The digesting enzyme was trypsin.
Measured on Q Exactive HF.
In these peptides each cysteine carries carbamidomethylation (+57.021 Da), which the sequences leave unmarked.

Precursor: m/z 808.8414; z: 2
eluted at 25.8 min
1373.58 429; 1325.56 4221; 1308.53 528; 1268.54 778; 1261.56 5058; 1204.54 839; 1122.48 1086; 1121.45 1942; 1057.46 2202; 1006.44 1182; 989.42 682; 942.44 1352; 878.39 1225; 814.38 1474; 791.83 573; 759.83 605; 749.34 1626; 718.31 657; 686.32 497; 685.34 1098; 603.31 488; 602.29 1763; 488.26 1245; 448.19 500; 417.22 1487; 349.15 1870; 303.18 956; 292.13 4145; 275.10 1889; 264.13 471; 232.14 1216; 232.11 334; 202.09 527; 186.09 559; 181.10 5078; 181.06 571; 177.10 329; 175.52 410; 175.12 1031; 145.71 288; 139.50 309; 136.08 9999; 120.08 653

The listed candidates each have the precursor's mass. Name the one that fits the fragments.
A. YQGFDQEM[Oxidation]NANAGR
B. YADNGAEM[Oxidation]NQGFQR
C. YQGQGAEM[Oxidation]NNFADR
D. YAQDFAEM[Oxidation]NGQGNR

A, YQGFDQEM[Oxidation]NANAGR.

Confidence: high, 99%
Ion assignments: 175.12 is y1, 232.14 is y2, 303.18 is y3, 417.22 is y4, 488.26 is y5, 749.34 is y7, 878.39 is y8, 1006.44 is y9, 1268.54 is y11, 1325.56 is y12, 292.13 is b2, 349.15 is b3, 685.34 is y7-CH4SO, 814.38 is y8-CH4SO, 942.44 is y9-CH4SO, 989.42 is y9-NH3, 1057.46 is y10-CH4SO, 1204.54 is y11-CH4SO, 1261.56 is y12-CH4SO, 1308.53 is y12-NH3, 718.31 is y13-H2O²⁺, 275.10 is b2-NH3, 264.13 is a2, 186.09 is QG internal, 448.19 is QGFD internal, 120.08 is immonium F, 136.08 is immonium Y